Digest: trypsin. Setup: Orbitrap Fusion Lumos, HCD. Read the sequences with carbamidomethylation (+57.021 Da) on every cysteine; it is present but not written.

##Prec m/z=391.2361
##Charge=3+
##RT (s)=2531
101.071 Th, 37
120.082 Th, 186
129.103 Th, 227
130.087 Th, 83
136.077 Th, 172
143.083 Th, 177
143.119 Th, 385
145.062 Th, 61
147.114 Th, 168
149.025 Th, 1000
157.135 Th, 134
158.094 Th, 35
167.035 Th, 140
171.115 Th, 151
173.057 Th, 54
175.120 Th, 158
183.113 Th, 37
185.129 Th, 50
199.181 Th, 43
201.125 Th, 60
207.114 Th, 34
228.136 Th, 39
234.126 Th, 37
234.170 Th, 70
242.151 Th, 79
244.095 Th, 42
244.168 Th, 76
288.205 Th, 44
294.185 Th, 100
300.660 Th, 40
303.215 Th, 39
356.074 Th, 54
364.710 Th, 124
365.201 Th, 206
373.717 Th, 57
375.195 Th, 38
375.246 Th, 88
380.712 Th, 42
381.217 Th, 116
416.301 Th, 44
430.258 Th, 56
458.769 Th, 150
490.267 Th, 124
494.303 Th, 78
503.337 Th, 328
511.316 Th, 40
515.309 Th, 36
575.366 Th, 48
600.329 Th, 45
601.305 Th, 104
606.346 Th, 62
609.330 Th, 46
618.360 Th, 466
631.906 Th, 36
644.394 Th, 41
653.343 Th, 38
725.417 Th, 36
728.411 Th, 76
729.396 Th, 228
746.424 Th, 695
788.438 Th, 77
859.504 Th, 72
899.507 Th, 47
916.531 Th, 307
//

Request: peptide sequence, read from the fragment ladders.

Precursor neutral mass is 1170.686 Da (m/z 391.2361, charge state 3+).

y-ion ladder, read starting at the C-terminus, from H2O plus a proton (19.018):
y1 147.114: +128.096 = K
y2 303.215: +156.101 = R
y3 416.301: +113.086 = L/I
y4 503.337: +87.036 = S
y5 618.360: +115.023 = D
y6 746.424: +128.064 = Q
y7 859.504: +113.080 = L/I
y8 916.531: +57.027 = G
Delta (MH+ - last y): 255.16 = a gap that fits R + V (order open)

Combined: [gap 255.16]GLQDSLRK. These steps give only the mass of each gap. L stands for leucine or isoleucine, which have the same mass.

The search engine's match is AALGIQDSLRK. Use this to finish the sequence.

AAL accounts for the 255.16 gap (calc. 255.158).
The whole peptide comes to 1170.672 Da, against 1170.686 measured.

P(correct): 99%
Matched peaks: 147.114 (y1); 303.215 (y2); 416.301 (y3); 503.337 (y4); 618.360 (y5); 746.424 (y6); 373.717 (y6²⁺); 859.504 (y7); 430.258 (y7²⁺); 916.531 (y8); 458.769 (y8²⁺); 515.309 (y9²⁺); 143.083 (b2); 129.103 (y1-H2O); 130.087 (y1-NH3); 728.411 (y6-H2O); 729.396 (y6-NH3); 364.710 (y6-H2O²⁺); 365.201 (y6-NH3²⁺); 899.507 (y8-NH3); 143.119 (int(LG-CO)); 157.135 (int(AL-CO)); 171.115 (int(LG)); 183.113 (int(SL-H2O)); 185.129 (int(AL)); 201.125 (int(SL)); 242.151 (int(IQ)); 244.095 (int(QD)); 101.071 (Imm-Q)